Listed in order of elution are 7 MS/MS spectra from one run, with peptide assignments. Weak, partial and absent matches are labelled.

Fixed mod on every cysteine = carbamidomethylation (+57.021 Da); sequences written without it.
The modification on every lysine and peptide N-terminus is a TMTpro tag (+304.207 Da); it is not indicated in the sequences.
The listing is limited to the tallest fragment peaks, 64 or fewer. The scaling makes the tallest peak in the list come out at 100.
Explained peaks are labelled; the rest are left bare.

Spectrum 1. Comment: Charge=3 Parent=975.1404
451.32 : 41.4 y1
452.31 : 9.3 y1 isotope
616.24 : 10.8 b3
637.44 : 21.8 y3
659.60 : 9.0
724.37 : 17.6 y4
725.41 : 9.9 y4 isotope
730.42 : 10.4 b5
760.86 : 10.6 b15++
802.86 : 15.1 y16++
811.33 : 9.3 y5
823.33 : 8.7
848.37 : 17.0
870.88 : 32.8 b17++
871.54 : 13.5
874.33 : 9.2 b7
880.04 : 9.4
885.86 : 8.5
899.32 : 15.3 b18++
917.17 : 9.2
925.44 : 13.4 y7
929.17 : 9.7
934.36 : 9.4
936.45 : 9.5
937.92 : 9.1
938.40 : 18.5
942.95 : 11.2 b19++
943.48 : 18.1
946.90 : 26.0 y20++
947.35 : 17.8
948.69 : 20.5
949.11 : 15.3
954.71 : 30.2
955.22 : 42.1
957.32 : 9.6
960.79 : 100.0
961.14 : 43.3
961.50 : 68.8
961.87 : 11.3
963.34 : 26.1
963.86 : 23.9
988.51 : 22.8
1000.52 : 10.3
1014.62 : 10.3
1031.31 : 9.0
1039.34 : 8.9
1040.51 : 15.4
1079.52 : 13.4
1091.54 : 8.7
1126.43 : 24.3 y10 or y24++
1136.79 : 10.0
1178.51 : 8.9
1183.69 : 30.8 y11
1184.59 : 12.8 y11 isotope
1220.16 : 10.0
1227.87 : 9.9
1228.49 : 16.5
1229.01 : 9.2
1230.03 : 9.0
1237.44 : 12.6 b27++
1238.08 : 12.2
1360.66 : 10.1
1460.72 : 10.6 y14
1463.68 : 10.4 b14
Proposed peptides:
1. HSSGGGSR[+0.9840]GGSSSGGGYGSGGGGSSSVK, 0.90
Calculated monoisotopic mass: 2922.3949 Da
Explained intensity: 33%
Bonds covered: 15 of 27
Protein match: Keratin, type II cytoskeletal 2 epidermal (KRT2, P35908)
Protein's organism: Homo sapiens
Observed mass: 2922.399 Da

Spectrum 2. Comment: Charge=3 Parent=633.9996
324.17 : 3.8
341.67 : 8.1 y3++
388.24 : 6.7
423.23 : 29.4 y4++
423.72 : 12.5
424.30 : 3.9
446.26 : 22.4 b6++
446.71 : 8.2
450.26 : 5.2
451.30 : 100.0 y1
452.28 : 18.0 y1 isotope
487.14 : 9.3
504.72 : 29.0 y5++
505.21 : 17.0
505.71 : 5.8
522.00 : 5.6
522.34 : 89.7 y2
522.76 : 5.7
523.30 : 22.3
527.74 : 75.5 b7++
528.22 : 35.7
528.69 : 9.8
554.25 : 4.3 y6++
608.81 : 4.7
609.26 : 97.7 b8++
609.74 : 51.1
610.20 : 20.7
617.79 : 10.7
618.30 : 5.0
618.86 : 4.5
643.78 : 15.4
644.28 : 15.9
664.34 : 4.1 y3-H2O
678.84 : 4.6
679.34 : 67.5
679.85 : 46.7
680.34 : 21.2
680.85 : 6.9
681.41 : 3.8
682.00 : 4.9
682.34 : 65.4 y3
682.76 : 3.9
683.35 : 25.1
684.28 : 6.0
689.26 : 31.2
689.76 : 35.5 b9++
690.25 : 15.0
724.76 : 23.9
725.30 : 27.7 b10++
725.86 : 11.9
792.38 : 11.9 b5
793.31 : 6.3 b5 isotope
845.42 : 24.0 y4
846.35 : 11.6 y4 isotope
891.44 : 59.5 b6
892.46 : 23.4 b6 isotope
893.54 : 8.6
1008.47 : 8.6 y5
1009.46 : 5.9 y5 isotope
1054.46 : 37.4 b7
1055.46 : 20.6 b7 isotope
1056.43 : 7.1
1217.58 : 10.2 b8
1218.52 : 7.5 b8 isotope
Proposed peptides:
1. AEDTAVYYCAK with an M+1 precursor, 0.99
Calculated monoisotopic mass: 1897.9741 Da
Explained intensity: 59%
Bonds covered: 6 of 10
Observed mass: 1898.977 Da (M+1 peak)

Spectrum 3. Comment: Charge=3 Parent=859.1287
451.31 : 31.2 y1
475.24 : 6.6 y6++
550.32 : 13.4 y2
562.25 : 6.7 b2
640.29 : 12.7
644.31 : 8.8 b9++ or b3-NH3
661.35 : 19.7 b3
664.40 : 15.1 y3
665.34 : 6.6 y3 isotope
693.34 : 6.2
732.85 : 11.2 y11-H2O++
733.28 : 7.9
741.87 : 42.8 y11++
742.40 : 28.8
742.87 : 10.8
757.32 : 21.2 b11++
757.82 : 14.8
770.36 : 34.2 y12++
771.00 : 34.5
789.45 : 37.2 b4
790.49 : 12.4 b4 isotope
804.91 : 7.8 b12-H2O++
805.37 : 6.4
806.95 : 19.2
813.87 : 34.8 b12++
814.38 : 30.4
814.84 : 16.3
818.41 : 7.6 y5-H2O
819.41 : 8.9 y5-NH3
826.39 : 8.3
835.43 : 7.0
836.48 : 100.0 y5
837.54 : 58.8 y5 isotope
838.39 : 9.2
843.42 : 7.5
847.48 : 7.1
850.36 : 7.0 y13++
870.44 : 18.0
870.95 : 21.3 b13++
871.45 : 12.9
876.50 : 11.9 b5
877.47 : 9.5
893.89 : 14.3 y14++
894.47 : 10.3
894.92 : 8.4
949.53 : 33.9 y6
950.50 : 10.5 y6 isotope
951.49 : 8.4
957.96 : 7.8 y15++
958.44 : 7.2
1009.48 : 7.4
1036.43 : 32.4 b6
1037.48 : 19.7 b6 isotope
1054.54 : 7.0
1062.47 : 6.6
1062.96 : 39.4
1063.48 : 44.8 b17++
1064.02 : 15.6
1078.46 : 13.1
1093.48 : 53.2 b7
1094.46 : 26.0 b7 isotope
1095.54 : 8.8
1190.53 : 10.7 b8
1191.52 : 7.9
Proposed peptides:
1. EQVQSCGPPPELLN[+0.9840]GNVK, 0.90
2. EQVQSCGPPPELLNGN[+0.9840]VK, 0.10
Calculated monoisotopic mass: 2574.3609 Da
Explained intensity: 66%
Bonds covered: 13 of 17
Observed mass: 2574.364 Da

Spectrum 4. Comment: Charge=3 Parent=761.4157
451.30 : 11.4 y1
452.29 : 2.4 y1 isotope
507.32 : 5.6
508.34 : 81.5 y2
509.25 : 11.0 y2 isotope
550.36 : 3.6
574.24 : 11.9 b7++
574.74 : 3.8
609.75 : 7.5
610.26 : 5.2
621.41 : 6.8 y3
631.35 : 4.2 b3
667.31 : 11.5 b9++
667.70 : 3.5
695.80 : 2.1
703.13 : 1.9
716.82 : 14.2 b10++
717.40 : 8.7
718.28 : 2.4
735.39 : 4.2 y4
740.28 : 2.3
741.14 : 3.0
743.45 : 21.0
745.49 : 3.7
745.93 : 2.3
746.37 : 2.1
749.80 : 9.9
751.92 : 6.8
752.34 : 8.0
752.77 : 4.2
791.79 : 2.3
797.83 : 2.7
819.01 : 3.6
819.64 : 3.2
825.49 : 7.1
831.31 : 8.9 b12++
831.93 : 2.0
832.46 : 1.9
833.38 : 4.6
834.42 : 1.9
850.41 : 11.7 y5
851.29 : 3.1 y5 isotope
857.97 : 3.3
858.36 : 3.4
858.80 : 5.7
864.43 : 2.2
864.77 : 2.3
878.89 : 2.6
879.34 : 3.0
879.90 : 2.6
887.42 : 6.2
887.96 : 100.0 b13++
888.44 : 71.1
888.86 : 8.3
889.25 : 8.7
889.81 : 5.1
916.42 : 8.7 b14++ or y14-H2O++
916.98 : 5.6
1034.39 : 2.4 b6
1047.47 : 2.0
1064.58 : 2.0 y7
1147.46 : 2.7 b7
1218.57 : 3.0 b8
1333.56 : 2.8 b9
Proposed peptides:
1. QVVDCQLADVN[+0.9840]NIGK, 0.95
Calculated monoisotopic mass: 2281.2233 Da
Explained intensity: 53%
Bonds covered: 10 of 14
Observed mass: 2281.225 Da

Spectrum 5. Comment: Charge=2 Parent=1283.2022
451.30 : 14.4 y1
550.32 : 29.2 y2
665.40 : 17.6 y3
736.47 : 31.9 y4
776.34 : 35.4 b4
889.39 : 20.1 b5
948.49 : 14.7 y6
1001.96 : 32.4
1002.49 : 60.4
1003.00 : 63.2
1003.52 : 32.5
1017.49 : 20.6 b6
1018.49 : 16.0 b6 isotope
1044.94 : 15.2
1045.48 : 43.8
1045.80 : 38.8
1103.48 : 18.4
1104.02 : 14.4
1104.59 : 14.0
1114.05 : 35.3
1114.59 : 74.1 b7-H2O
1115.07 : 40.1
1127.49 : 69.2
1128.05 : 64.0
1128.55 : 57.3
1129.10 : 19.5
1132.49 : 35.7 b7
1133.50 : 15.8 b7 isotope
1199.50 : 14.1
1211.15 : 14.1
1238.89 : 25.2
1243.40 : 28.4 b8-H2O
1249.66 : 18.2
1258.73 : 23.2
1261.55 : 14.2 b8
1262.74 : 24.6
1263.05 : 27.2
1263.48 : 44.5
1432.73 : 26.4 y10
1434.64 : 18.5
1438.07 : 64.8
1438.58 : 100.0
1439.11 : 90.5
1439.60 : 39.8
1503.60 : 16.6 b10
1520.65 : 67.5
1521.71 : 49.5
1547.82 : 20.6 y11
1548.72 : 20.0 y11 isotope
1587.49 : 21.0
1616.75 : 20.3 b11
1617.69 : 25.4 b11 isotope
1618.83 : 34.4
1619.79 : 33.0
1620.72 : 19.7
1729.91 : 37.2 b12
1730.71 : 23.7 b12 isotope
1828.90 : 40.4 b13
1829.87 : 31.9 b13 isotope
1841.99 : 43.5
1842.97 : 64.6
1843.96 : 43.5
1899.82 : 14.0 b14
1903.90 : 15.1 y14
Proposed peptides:
1. DIQDIQDENQLLVADVK with an M+1 precursor, 0.99
Calculated monoisotopic mass: 2563.3990 Da
Explained intensity: 31%
Bonds covered: 13 of 16
Observed mass: 2564.390 Da (M+1 peak)

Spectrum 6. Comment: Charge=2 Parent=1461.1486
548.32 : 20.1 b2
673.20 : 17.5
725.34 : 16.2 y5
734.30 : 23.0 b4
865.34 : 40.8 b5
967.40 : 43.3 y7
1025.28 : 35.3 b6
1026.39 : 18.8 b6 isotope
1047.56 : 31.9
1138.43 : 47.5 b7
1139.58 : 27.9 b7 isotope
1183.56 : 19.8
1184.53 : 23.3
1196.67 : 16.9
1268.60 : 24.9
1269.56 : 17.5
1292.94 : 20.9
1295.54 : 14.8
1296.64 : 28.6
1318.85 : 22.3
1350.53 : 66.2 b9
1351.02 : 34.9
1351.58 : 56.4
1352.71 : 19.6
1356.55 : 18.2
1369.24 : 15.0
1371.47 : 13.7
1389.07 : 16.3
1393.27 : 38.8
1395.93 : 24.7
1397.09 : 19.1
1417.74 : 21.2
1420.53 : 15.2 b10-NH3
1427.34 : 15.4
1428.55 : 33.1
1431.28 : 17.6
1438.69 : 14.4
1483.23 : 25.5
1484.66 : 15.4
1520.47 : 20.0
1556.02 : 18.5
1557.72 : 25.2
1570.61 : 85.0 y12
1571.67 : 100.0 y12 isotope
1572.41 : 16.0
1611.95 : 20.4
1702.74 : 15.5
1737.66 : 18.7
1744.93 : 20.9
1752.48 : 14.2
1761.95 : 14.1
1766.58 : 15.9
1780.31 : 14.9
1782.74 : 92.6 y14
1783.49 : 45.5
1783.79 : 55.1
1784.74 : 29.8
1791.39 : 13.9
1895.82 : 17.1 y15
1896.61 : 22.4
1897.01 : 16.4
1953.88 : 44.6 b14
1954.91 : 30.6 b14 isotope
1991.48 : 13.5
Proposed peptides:
1. QDSVMCLPDSQWSDIEEFCNR with an M+1 precursor, 0.90
Calculated monoisotopic mass: 2919.2798 Da
Explained intensity: 41%
Bonds covered: 8 of 20
Observed mass: 2920.283 Da (M+1 peak)

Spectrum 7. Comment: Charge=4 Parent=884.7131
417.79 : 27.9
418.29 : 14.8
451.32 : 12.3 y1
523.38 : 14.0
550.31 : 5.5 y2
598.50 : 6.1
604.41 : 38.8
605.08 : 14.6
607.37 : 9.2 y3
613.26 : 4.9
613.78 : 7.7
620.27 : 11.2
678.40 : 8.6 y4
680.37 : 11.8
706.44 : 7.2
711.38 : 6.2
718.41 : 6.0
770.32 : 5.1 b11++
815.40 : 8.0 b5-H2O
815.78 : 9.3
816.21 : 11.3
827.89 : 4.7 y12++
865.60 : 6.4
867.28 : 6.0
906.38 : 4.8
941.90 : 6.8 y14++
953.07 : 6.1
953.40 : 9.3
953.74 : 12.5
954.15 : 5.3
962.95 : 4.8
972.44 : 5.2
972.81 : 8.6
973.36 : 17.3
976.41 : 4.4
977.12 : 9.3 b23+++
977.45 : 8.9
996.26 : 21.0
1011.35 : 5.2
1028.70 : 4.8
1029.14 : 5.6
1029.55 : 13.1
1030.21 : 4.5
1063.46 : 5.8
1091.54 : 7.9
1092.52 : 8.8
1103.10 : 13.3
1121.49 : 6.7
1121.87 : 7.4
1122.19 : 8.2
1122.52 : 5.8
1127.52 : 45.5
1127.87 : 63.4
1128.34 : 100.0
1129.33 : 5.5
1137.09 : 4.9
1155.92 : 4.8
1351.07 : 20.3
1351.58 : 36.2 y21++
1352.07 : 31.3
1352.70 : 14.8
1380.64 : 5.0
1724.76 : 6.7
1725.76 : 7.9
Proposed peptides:
1. RAEDGSVIDYELIDQDARDLYDAGVK with an M+1 precursor, 0.60
2. AEDGSVIDYELIDQDARDLYDAGVKR with an M+1 precursor, 0.10
Observed mass: 3534.823 Da (M+1 peak)

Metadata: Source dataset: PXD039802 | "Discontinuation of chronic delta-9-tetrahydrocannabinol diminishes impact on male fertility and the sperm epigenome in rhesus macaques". Sampled organism(s): Macaca mulatta. Sample conditions: run type: fraction series; material: seminal fluid; mixed conditions: pre-THC, moderate THC, heavy THC and post-discontinuation samples plus pooled reference. Proteins were proteolysed with trypsin. The instrument in this experiment was Orbitrap Fusion. Fragments were measured at unit resolution, so match them within 0.5 m/z.